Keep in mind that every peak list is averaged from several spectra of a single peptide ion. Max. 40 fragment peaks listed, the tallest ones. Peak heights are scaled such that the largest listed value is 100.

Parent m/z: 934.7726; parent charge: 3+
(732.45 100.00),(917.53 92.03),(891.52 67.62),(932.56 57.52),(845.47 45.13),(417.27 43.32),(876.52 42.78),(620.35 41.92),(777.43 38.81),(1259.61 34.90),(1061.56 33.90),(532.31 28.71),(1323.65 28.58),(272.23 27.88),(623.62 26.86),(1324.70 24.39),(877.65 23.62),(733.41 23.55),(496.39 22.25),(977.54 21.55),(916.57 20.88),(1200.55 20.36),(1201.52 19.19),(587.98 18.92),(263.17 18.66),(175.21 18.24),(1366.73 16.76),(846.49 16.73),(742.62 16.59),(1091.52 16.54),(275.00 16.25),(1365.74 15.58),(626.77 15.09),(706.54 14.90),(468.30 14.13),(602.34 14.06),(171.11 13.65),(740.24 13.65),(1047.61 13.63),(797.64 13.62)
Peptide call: VASTHPLAVTNC[+57.0215]N[+0.9840]IDM[+15.9949]ESLISDQNR
Match confidence: 0.60
Alternative assignments: VASTHPLAVTN[+0.9840]C[+57.0215]NIDM[+15.9949]ESLISDQNR 0.40
Fragment assignments for the first candidate: 175.21 (y(1)), 417.27 (y(3)), 532.31 (y(4)), 732.45 (y(6)), 845.47 (y(7)), 932.56 (y(8)), 1061.56 (y(9)), 1323.65 (y(11)), 171.11 (b(2)), 496.39 (b(5)), 706.54 (b(7)), 777.43 (b(8)), 876.52 (b(9)), 977.54 (b(10)), 1091.52 (b(11)), 626.77 (b(12)^2), 1366.73 (b(13)), 740.24 (b(14)^2), 272.23 (y(2)-17), 602.34 (y(5)-17), 468.30 (a(5)), 733.41 (y(6) isotope), 846.49 (y(7) isotope), 877.65 (b(9) isotope), 1324.70 (y(11) isotope)

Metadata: Sample source (organism): Zea mays. MS2 fragmentation method: HCD. Low-resolution MS/MS; allow 0.5 m/z on fragment masses.